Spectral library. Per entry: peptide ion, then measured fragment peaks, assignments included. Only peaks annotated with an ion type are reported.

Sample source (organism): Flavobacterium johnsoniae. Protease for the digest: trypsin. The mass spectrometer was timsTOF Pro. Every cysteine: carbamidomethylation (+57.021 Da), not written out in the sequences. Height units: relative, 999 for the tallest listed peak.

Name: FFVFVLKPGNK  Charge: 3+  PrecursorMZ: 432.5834
219.149;282 (internal FV-CO)
247.143;250 (internal FV)
261.157;55 (y2)
295.144;69 (b2)
394.218;137 (b3)
397.221;246 (y4-H2O)
415.234;888 (y4)
543.322;443 (y5)
640.337;53 (b5)
656.410;999 (y6)
738.447;57 (y7-NH3)
755.492;204 (y7)
902.542;64 (y8)
Probability: 0.90